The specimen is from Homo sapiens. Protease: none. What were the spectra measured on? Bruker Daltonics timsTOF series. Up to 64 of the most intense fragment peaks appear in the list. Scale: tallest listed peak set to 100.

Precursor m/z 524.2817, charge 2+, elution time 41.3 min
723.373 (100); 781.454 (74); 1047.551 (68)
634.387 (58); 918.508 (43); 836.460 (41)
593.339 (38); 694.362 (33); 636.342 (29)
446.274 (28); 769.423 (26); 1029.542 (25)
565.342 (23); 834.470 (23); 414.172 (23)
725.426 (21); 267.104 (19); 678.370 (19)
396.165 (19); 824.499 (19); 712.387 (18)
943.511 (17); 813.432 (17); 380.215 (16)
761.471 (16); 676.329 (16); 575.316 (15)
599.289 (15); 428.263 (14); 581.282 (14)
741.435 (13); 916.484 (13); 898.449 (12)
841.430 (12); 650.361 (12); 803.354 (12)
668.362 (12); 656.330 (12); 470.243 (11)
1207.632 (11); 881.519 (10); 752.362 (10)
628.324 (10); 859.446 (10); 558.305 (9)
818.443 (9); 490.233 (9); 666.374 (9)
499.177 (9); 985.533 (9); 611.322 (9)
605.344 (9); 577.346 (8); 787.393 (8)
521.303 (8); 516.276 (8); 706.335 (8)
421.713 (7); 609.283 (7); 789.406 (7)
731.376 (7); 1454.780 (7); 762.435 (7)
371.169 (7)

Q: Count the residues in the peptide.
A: The peptide has 9 residues.

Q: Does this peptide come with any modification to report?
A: Modifications to report: none.

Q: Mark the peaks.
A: y6+ (634.387); y7+ (781.454); y8+ (918.508); b2+ (267.104); b3+ (414.172); b5+ (599.289); b6+ (712.387); b7+ (859.446); b8+ (916.484); b3-H2O+ (396.165); b5-H2O+ (581.282); b6-H2O+ (694.362); b7-H2O+ (841.430); b7-NH3++ (421.713); b8-H2O+ (898.449); precursor+ (1047.551); internal-FGKL (446.274); internal-HFGK (470.243)

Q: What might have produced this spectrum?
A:
1) EHFGKLFGL, probability 0.99